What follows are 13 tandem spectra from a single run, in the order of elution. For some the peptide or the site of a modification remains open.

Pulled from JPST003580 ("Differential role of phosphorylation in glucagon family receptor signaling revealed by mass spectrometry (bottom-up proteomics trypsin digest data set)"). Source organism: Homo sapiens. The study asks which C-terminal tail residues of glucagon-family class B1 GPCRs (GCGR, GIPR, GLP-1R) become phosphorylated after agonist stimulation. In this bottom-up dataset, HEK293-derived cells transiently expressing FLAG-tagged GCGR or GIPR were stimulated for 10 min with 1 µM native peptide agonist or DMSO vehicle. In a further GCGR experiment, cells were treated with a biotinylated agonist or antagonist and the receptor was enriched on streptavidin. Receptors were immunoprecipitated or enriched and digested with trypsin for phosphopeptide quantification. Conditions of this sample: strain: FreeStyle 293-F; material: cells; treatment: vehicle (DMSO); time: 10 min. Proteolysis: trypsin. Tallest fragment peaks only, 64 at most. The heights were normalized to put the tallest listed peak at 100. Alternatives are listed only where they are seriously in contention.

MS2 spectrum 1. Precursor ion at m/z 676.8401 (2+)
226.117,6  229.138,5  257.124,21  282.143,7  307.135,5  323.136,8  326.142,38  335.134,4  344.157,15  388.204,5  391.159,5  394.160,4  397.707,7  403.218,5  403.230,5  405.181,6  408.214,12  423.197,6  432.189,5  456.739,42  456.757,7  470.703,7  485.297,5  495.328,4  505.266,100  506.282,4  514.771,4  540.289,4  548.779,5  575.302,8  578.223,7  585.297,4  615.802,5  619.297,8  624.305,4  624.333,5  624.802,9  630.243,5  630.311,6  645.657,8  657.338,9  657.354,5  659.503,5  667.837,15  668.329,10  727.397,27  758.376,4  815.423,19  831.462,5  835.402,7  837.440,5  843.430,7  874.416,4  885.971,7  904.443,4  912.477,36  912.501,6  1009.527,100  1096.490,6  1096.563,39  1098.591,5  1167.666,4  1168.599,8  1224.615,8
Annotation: 403.23 = y3 +LDR, 619.30 = y5 +SE, 815.42 = y7 +PV, 408.21 = y7^2, 912.48 = y8 +P, 456.74 = y8^2, 1009.53 = y9 +P, 505.27 = y9^2, 1096.56 = y10 +S, 548.78 = y10^2, 1224.62 = y12 +GA, 257.12 = b3 +[+57.0215]-AGA, 344.16 = b4 +S, 575.30 = y11-H2O^2, 326.14 = b4-H2O, 423.20 = b5-H2O, 667.84 = p-H2O^2, 668.33 = p-NH3^2, 282.14 = int SPP
Interpretation: [+57.0215]-AGASPPPVSELDR
Conf.: 0.70

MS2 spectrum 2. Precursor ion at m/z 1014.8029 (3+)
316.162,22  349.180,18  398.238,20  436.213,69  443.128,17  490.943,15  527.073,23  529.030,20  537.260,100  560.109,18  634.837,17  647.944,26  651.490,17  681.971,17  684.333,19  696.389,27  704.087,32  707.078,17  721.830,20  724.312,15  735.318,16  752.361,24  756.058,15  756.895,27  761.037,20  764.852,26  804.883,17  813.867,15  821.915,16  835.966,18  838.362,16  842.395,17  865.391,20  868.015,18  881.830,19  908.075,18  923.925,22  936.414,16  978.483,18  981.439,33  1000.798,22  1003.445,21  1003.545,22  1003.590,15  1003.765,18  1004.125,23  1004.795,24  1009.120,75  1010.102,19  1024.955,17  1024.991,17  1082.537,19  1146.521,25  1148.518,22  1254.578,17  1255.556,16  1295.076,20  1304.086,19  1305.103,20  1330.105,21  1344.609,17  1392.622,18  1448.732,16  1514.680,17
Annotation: 349.18 = y3 +SSR, 436.21 = y4 +S, 537.26 = y5 +T, 865.39 = b8, 978.48 = b9 +L, 936.41 = y18-H2O^2, 1148.52 = y22-H2O^2, 1295.08 = b25-NH3^2
Interpretation: LLEGEDAHLSSSQFSSGSQSSRDVTSSSR isolated at M+1
Conf.: 0.55

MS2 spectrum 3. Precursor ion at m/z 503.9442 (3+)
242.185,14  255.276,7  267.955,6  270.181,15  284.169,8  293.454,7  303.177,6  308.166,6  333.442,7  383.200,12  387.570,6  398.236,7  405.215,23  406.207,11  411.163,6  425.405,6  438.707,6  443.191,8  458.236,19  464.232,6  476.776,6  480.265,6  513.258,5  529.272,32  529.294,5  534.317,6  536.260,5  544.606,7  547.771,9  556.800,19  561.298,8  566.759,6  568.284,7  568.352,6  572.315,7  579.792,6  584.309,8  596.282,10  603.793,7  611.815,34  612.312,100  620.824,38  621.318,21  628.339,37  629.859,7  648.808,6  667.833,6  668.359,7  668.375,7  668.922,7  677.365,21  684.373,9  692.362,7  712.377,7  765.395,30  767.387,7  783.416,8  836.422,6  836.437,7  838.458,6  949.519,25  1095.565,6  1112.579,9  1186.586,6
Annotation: 284.17 = y2 +HK, 458.24 = y4 +SS, 529.27 = y5 +A, 628.34 = y6 +V, 765.40 = y7 +H, 383.20 = y7^2, 836.44 = y8 +A, 949.52 = y9 +L, 1112.58 = y10 +Y, 556.80 = y10^2, 620.82 = y11^2 +Q, 677.37 = y12^2 +I, 270.18 = b2 +[+57.0215]-VI, 398.24 = b3 +Q, 561.30 = b4 +Y, 1095.57 = y10-NH3, 611.82 = y11-H2O^2, 612.31 = y11-NH3^2, 668.36 = y12-H2O^2, 242.19 = a2, 405.22 = int IQY
Interpretation: [+57.0215]-VIQYLAHVASSHK
Conf.: 0.80

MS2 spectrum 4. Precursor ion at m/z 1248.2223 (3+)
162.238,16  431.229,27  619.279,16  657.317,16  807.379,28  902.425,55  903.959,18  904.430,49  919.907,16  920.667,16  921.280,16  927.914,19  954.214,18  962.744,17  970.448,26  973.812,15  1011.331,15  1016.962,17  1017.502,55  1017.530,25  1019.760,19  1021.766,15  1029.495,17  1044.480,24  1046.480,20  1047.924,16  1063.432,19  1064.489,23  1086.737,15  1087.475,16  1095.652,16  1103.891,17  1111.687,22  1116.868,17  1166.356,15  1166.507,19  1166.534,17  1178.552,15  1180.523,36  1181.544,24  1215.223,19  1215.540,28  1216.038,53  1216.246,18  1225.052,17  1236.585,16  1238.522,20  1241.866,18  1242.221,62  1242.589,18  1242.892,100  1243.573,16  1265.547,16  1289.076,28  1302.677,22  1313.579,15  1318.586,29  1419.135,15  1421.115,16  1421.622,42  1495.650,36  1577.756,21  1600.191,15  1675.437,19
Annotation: none made
Interpretation: no confident match

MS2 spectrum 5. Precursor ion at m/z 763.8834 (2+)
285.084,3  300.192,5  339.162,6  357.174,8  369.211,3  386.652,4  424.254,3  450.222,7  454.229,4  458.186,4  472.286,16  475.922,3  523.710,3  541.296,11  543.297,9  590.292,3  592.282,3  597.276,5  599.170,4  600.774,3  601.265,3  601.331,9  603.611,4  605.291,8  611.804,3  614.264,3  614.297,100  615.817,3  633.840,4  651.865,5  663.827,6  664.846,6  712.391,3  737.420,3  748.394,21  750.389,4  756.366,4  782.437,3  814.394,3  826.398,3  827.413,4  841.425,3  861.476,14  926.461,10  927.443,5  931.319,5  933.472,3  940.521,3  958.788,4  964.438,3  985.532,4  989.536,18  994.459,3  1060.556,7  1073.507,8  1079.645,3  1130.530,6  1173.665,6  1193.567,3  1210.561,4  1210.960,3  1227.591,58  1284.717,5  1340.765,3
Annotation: 450.22 = y4, 597.28 = y5 +F, 926.46 = y8 +TDI, 1073.51 = y9 +F, 1130.53 = y10 +G, 1227.59 = y11 +P, 614.30 = y11^2, 663.83 = y12^2 +V, 300.19 = b3 +SLV, 601.33 = b6 +PGF, 1210.56 = y11-NH3, 605.29 = y11-H2O^2
Interpretation: SLVPGFTDIFSESK
Conf.: 0.99
Modified residues: none
Theoretical neutral mass: 1525.7664 Da
Species: Homo sapiens
Order taken from the database: S1-L2, T7-I9, S11-K14

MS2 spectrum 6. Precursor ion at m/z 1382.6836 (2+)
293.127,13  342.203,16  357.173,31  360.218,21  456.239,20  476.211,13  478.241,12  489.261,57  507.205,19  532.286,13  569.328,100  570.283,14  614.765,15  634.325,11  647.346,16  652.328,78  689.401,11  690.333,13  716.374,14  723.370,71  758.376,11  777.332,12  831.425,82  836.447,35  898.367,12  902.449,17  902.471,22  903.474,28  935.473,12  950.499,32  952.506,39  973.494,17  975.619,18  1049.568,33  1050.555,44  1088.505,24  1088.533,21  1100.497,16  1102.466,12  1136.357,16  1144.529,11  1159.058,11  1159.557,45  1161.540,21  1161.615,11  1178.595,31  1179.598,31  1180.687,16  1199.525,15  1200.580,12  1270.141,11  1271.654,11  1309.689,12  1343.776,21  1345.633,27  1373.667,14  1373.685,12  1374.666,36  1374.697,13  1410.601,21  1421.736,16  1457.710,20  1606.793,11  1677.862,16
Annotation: 360.22 = y3 +NVK, 489.26 = y4 +E, 652.33 = y5 +Y, 723.37 = y6 +A, 836.45 = y7 +L, 950.50 = y8 +N, 1049.57 = y9 +V, 1178.60 = y10 +E, 357.17 = b3 +[+57.0215]-VAE, 456.24 = b4 +V, 569.33 = b5 +L, 831.43 = b7 +FD, 902.47 = b8 +A, 973.49 = b9 +A, 1088.53 = b10 +D, 1159.56 = b11 +A, 1457.71 = b14 +NAI, 634.33 = y5-H2O, 1373.69 = p-H2O^2, 342.20 = int EVL, 1179.60 = y10 13C
Interpretation: [+57.0215]-VAEVLFDAADANAIEEVNLAYENVK
Conf.: 0.75

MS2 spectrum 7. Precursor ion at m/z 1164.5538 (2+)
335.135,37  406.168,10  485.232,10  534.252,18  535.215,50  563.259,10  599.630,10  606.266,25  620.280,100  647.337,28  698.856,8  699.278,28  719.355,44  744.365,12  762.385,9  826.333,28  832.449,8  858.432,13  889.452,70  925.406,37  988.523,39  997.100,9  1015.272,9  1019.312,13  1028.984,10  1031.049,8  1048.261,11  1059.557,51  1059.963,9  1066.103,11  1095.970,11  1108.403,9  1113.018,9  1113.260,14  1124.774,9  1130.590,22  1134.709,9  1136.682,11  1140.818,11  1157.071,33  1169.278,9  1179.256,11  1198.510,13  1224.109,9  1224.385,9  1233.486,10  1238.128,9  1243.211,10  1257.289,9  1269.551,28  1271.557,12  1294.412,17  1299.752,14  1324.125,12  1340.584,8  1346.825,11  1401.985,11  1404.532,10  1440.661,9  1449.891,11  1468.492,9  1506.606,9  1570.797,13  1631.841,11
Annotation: 563.26 = y4, 620.28 = y5 +G, 719.36 = y6 +V, 832.45 = y7 +L, 889.45 = y8 +G, 988.52 = y9 +V, 1059.56 = y10 +A, 1130.59 = y11 +A, 335.14 = b2 +[+57.0215]-NY, 406.17 = b3 +A, 535.22 = b4 +E, 826.33 = b6 +YQ, 925.41 = b7 +V, 1198.51 = b9 +C[+57.0215]L, 1269.55 = b10 +A, 1340.58 = b11 +A
Interpretation: [+57.0215]-NYAEYQVC[+57.0215]LAAVGLVGDLC[+57.0215]R
Conf.: 0.75

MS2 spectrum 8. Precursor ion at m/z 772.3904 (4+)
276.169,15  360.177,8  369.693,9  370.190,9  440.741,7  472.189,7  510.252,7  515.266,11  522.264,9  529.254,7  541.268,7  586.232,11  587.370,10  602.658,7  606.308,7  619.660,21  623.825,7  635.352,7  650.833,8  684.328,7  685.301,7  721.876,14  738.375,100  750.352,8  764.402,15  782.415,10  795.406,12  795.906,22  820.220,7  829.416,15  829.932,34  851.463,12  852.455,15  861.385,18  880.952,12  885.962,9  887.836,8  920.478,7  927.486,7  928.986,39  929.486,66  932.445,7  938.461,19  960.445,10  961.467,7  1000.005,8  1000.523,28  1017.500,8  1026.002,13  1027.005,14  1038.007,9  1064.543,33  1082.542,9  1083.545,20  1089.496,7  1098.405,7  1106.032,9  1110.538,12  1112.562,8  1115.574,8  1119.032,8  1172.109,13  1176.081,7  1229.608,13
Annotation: 587.37 = y5, 721.88 = y12^2, 795.41 = y13^2 +F, 928.99 = y16^2 +PGI, 619.66 = y16^3, 522.26 = b5, 635.35 = b6 +I, 782.42 = b7 +F, 1082.54 = b9 +WN, 1229.61 = b10 +F, 920.48 = y16-NH3^2, 764.40 = b7-H2O, 1064.54 = b9-H2O, 606.31 = b10-H2O^2, 1027.01 = b18-H2O^2, 795.91 = y13^2 13C, 929.49 = y16^2 13C, 1083.55 = b9 13C
Interpretation: EAALHIFWNFPGIFGNQQQHYLDVIK isolated at M+1
Conf.: 0.35
Alternative assignments: EAALHIFWNFPGIFGN[+0.9840]QQQHYLDVIK - 0.15; EAALHIFWNFPGIFGNQQ[+0.9840]QHYLDVIK - 0.05

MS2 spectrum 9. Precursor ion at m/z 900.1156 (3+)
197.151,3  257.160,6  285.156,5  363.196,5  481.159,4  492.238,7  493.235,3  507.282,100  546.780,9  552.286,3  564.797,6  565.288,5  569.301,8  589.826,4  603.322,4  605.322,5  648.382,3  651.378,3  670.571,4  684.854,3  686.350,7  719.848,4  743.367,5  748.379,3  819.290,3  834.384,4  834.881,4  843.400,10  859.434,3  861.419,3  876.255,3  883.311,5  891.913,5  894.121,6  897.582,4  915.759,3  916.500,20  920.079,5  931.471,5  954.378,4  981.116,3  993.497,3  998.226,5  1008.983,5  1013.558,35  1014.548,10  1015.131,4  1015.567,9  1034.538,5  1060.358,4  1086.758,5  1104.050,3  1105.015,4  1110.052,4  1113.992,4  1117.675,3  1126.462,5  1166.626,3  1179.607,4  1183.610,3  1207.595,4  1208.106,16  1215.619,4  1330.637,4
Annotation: 363.20 = y3 +TSR, 492.24 = y4 +E, 605.32 = y5 +L, 916.50 = y8 +PTL, 1013.56 = y9 +P, 507.28 = y9^2, 564.80 = y10^2 +D, 1215.62 = y11 +S, 1330.64 = y12 +D, 1008.98 = y17^2, 1207.60 = y21^2, 285.16 = b2 +[+57.0215]-NL, 569.30 = b5 +GQV, 546.78 = b9^2, 603.32 = b10^2 +L, 684.85 = b11^2 +Y, 843.40 = b14^2 +DSD, 891.91 = b15^2 +P, 1104.05 = b19^2, 834.38 = b14-H2O^2, 834.88 = b14-NH3^2, 257.16 = a2, 894.12 = p-H2O^3
Interpretation: [+57.0215]-NLGQVLLHC[+57.0215]LYDSDPPTLLETSR
Conf.: 0.70

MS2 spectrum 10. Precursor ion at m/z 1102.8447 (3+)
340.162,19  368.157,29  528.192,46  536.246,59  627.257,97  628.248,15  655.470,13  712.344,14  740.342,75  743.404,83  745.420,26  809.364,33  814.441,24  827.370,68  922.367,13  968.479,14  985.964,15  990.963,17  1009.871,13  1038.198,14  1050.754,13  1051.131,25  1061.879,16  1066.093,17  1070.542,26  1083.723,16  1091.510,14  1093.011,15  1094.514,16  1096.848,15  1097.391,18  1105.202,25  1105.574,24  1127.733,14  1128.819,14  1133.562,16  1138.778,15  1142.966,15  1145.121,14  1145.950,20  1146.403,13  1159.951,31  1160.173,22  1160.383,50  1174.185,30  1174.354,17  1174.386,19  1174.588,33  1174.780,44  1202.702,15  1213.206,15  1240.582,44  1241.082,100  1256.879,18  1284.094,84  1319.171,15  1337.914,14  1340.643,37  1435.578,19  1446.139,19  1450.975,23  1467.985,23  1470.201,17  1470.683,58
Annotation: 1240.58 = y11, 1284.09 = y23^2, 1340.64 = y24^2 +L, 1470.20 = y26^2 +C[+57.0215]V, 368.16 = b2 +[+57.0215]-FY, 528.19 = b3 +C[+57.0215], 627.26 = b4 +V, 740.34 = b5 +L, 827.37 = b6 +S, 1091.51 = b18^2, 809.36 = b6-H2O, 340.16 = a2, 712.34 = a5, 1096.85 = p-H2O^3
Interpretation: [+57.0215]-FYC[+57.0215]VLSPEASEDDLNRLDSVAC[+57.0215]DVLFSK
Conf.: 0.40

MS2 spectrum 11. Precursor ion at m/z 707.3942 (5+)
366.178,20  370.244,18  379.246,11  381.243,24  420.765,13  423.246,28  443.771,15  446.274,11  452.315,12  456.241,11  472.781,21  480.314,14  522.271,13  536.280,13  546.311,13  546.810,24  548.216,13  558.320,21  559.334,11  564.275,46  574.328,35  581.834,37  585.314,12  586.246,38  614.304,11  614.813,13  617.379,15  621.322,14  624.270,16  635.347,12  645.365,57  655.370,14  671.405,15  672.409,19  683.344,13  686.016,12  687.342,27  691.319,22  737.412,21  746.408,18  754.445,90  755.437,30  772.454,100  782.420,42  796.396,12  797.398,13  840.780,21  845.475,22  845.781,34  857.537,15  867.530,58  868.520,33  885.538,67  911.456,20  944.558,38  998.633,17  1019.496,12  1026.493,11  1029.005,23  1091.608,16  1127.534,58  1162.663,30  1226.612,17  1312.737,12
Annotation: 446.27 = y4, 574.33 = y5 +Q, 645.37 = y6 +A, 782.42 = y7 +H, 911.46 = y8 +E, 456.24 = y8^2, 1026.49 = y9 +D, 1127.53 = y10 +T, 564.28 = y10^2, 1226.61 = y11 +V, 687.34 = y12^2 +F, 796.40 = y14^2 +FA, 686.02 = y18^3, 845.78 = y23^3, 370.24 = b3 +[+57.0215]-LAK, 558.32 = b5 +ST, 671.41 = b6 +L, 772.45 = b7 +T, 885.54 = b8 +L, 998.63 = b9 +I, 1019.50 = y18-H2O^2, 754.45 = b7-H2O, 755.44 = b7-NH3, 867.53 = b8-H2O, 868.52 = b8-NH3, 857.54 = a8, 366.18 = int VHE, 480.31 = int PLLGV, 617.38 = int PLLGVH
Interpretation: [+57.0215]-LAKSTLTLIPLLGVHEVVFAFVTDEHAQGTLR
Conf.: 0.75

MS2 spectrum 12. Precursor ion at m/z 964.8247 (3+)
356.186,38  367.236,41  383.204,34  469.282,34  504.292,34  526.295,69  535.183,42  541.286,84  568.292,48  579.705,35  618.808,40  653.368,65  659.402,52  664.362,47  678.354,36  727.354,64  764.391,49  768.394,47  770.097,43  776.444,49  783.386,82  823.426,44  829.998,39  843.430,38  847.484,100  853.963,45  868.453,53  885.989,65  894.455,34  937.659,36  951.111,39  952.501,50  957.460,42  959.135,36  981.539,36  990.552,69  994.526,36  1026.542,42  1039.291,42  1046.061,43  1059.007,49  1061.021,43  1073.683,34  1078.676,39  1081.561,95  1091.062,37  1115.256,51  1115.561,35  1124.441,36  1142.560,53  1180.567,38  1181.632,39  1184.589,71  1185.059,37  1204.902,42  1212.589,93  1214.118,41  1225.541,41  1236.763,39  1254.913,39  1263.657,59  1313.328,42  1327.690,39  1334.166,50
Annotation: 653.37 = y5, 768.39 = y6 +D, 952.50 = y8 +LA, 1081.56 = y9 +E, 541.29 = y9^2, 1327.69 = y11 +FV, 664.36 = y11^2, 1059.01 = y19^2, 1115.56 = y20^2 +L, 1212.59 = y22^2 +GH, 356.19 = b4, 469.28 = b5 +L, 526.30 = b6 +G, 776.44 = b8 +HL, 847.48 = b9 +A, 618.81 = b13^2, 783.39 = b16^2 +TDL, 959.14 = p-NH3^3
Interpretation: [+57.0215]-AVGALGHLAAAC[+57.0215]STDLFVELADHLLDR
Conf.: 0.35

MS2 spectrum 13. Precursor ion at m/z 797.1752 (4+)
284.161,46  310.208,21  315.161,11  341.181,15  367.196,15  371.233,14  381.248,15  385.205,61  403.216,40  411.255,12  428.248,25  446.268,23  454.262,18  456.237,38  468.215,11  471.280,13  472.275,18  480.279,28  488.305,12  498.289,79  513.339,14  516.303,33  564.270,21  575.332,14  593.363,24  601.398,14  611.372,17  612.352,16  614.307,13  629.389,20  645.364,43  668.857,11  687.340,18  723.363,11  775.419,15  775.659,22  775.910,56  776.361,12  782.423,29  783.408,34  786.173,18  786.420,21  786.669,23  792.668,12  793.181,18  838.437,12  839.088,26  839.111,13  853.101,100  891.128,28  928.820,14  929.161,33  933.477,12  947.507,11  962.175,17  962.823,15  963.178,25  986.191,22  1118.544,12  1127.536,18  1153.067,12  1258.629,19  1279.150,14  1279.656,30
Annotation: 446.27 = y4, 645.36 = y6 +AQ, 782.42 = y7 +H, 456.24 = y8^2 +E, 1127.54 = y10 +TD, 564.27 = y10^2, 687.34 = y12^2 +FV, 1279.15 = y23^2, 853.10 = y23^3, 962.18 = y26^3 +TLI, 775.42 = y28^4 +TL, 403.22 = b4, 516.30 = b5 +L, 629.39 = b6 +I, 371.23 = y3-H2O, 284.16 = b3-H2O, 385.21 = b4-H2O, 498.29 = b5-H2O, 611.37 = b6-H2O, 488.31 = a5, 792.67 = p-H2O^4, 381.25 = int PLLG, 1279.66 = y23^2 13C
Interpretation: STLTLIPLLGVHEVVFAFVTDEHAQGTLR and a sodium ion in place of a proton (+21.982 Da), position not fixed by the fragments
Conf.: 0.40